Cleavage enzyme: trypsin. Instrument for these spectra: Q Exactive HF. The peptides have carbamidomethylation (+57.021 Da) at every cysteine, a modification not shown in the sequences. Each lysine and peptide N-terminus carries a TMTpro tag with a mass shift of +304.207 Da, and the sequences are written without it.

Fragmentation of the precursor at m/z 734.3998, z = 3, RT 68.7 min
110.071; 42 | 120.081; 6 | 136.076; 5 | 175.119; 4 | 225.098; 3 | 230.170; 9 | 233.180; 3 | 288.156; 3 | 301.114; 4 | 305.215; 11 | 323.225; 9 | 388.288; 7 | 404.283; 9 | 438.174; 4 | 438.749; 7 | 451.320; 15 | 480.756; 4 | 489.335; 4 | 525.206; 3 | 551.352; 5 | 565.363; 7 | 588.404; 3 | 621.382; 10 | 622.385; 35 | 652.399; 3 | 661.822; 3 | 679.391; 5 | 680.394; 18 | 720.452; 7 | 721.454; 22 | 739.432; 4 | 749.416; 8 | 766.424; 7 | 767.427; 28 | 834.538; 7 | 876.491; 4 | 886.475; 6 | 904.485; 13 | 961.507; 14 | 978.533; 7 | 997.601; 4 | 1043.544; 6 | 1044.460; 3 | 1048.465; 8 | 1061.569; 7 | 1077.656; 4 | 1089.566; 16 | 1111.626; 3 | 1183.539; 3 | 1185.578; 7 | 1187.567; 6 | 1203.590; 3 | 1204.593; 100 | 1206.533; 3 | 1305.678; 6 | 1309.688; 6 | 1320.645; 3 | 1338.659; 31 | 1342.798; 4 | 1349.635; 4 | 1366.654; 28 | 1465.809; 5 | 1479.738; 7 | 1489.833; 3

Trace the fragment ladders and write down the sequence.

Charge 3+ and m/z 734.3998 put the neutral mass of the precursor at 2200.178 Da.

y ladder, read from the C-terminal end, beginning with water plus a proton (19.018):
y1 451.320: +432.302 = K(+304.21)
y2 565.363: +114.043 = N
y3 622.385: +57.022 = G
y4 721.454: +99.069 = V
y5 834.538: +113.084 = L/I
y6 997.601: +163.063 = Y
Intact peptide (MH+) less the final y ion: 1203.58 = an unread stretch

The b ladder begins at 1.007 (a proton) and is read from the N-terminus:
b1 404.283: +403.276 = V with the terminal +304.21
b2 551.352: +147.069 = F
b3 680.394: +129.042 = E
b4 767.427: +87.033 = S
b5 904.485: +137.058 = H
b6 961.507: +57.022 = G
b7 1089.566: +128.059 = Q
b8 1204.593: +115.027 = D

Spectrum assigned to VFESHGQDYLVGNK (calc. 2200.177 Da). The steps do not tell L from I, so the letters chosen there are not shown by the ladders.

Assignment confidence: 99%
Matched peaks:
ion	m/z
b8	1204.593
imm(H)	110.071
y3	622.385
b4	767.427
y4	721.454
b3	680.394
b7	1089.566
y1	451.320
b6	961.507
b5	904.485
whole tag	305.215
b1	404.283
b4-H2O	749.416
y5	834.538
y2	565.363
a7	1061.569
imm(F)	120.081
b5-H2O	886.475
b8-NH3	1187.567
imm(Y)	136.076
b2	551.352
b9-H2O	1349.635
GQD internal	301.114
y6	997.601
HGQD internal	438.174
a5	876.491
a4	739.432
a3	652.399
SH internal	225.098